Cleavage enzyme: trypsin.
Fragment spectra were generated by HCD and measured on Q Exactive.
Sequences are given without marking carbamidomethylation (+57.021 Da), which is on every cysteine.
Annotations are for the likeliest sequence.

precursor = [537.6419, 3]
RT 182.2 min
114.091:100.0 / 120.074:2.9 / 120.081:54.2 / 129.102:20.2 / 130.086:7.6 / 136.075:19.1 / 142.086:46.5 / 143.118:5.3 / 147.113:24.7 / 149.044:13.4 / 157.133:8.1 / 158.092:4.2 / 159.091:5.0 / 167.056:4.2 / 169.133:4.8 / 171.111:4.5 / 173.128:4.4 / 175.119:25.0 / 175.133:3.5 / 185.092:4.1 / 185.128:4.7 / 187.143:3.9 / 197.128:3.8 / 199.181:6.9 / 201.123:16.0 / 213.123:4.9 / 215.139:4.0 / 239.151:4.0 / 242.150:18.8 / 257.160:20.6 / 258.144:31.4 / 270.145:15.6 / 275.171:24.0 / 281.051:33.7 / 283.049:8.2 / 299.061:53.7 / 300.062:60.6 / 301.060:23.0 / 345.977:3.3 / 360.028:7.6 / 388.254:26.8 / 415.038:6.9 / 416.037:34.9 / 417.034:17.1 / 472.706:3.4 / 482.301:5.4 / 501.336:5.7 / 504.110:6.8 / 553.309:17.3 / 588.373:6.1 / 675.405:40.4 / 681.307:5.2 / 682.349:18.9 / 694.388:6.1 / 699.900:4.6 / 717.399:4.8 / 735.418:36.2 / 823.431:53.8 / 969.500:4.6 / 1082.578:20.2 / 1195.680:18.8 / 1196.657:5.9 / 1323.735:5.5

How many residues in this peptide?
14 residues.

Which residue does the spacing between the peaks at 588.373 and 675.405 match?
Gap of 87.032 observed, consistent with residue mass 87.032 for serine (S).

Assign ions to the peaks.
[(147.113, "y1"), (275.171, "y2"), (388.254, "y3"), (501.336, "y4"), (588.373, "y5"), (675.405, "y6"), (699.900, "y12²⁺"), (735.418, "y13²⁺"), (142.086, "b1"), (213.123, "b2"), (694.388, "b6"), (823.431, "b7"), (129.102, "y1-H2O"), (130.086, "y1-NH3"), (257.160, "y2-H2O"), (258.144, "y2-NH3"), (114.091, "a1"), (185.128, "a2"), (173.128, "internal-IS-CO"), (201.123, "internal-IS"), (242.150, "internal-IQ")]

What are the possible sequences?
[+42.0106]-VAIRPDEISSIIQK [confident]

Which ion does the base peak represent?
The ion a1 accounts for m/z 114.091: the first residue (V), charge 1+, minus CO.

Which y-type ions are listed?
y1, y2, y3, y4, y5, y6, y12 and y13.

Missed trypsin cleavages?
The peptide contains none.

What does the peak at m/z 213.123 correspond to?
The peak at m/z 213.123 is the ion b2, which here means the first 2 residues (VA), charge 1+.